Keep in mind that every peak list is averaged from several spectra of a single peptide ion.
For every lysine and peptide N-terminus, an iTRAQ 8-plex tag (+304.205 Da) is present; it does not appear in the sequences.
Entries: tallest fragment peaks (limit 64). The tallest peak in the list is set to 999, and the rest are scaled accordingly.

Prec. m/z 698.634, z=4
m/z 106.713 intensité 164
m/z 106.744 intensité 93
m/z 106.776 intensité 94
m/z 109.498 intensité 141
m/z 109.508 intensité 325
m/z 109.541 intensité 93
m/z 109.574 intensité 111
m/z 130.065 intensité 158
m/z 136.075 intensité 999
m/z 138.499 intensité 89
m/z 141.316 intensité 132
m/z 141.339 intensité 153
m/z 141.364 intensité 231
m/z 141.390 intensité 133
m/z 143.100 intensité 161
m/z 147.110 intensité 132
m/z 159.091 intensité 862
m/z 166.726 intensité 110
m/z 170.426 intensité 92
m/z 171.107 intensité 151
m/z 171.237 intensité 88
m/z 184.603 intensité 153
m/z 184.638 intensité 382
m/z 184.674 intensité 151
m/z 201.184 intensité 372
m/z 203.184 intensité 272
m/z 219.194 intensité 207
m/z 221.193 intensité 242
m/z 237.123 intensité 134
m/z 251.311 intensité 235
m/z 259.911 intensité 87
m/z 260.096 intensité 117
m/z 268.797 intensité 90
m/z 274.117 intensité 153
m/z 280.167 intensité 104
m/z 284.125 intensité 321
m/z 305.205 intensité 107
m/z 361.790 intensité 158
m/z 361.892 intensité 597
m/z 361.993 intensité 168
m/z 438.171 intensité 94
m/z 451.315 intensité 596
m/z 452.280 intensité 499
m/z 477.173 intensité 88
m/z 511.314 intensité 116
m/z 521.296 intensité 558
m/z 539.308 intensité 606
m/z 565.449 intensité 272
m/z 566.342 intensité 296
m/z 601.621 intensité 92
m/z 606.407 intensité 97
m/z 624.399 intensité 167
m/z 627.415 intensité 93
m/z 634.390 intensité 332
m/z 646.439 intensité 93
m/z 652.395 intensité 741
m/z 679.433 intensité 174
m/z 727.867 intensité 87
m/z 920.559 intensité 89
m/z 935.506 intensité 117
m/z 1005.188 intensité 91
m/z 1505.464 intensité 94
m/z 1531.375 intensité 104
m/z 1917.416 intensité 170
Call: FSLPADNAQSWLLTTYLDK
Match confidence: 0.90
Other candidates: none
Calculated monoisotopic mass: 2790.5054 Da | Source protein: Probable plastid-lipid-associated protein 2, chloroplastic (PAP2, O49629) | Organism: Arabidopsis thaliana | Residues whose order the peaks leave open: P4-D6, N7-Y16
Fragment matches:
Imm-Y: 136.08
Imm-W: 159.09
b3: 652.40
b2: 539.31
y1: 451.32
b2-H2O: 521.30
b1: 452.28
b3-H2O: 634.39
internal PAD: 284.13
y2: 566.34
y3: 679.43
a3: 624.40
internal SW: 274.12
b6: 935.51
a2: 511.31

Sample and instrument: The sample was sourced from Arabidopsis thaliana. Ion dissociation was performed by HCD.